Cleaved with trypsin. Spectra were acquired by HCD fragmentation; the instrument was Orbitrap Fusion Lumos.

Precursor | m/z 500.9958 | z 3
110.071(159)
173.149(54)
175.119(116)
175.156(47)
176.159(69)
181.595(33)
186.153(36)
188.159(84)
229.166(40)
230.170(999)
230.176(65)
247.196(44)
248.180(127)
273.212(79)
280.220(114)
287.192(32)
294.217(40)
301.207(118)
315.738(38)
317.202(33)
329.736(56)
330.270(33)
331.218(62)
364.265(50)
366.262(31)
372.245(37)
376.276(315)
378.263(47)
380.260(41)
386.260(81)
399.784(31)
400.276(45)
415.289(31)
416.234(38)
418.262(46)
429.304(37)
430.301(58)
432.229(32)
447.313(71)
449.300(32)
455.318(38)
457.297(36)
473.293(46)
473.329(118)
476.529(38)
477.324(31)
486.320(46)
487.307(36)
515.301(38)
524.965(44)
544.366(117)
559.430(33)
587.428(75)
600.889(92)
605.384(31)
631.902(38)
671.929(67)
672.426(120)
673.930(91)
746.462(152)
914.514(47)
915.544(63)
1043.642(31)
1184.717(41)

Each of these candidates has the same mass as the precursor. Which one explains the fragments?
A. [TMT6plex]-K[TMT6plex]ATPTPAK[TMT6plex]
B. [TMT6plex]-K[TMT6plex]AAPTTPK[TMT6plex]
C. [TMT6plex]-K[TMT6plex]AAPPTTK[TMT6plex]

Answer: A, [TMT6plex]-K[TMT6plex]ATPTPAK[TMT6plex]. Matching the b and y ions to the spectrum gives 7 for A, 5 for B and 5 for C.

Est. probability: 0.98
Peak labels:
| m/z | ion |
|---|---|
| 230.170 | whole tag |
| 294.217 | b1^2 |
| 329.736 | b2^2 |
| 376.276 | y1 |
| 380.260 | b3^2 |
| 429.304 | y2-H2O |
| 447.313 | y2 |
| 544.366 | y3 |
| 559.430 | a1 |
| 587.428 | b1 |